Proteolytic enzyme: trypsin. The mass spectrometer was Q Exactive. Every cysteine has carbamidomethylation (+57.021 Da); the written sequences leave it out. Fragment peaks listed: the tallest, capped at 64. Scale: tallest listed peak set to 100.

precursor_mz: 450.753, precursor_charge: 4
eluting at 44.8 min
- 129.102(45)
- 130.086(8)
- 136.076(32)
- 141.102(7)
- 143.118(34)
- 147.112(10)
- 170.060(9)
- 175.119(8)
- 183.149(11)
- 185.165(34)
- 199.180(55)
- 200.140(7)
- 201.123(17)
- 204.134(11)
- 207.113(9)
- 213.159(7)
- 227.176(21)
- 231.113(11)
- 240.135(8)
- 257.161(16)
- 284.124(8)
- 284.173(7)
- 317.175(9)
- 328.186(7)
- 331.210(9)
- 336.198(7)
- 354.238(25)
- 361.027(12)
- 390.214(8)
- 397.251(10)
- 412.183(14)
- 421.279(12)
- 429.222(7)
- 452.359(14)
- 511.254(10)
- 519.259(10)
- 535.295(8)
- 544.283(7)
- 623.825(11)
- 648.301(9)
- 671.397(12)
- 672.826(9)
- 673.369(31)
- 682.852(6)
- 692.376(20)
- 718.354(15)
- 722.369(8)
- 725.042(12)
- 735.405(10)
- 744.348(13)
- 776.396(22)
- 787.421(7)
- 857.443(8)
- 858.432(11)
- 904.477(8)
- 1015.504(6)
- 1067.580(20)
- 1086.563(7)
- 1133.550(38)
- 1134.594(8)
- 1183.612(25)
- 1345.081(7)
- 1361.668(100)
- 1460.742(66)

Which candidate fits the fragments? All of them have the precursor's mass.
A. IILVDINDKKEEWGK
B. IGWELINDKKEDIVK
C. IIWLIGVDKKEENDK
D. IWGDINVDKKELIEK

Select A (IILVDINDKKEEWGK).

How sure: 99%
Fragment ions: 1361.67 y11+, 1460.74 y12+, 199.18 a2+, 129.10 y1-H2O+, 1133.55 y9+, 776.40 y6+, 227.18 b2+, 204.13 y2+, 623.83 y10++, 147.11 y1+, 519.26 y4+, 648.30 y5+, 672.83 y11-NH3++, 390.21 y3+, 722.37 y12-NH3++, 904.48 y7+, 130.09 y1-NH3+, 328.19 internal-LVD, 787.42 y13++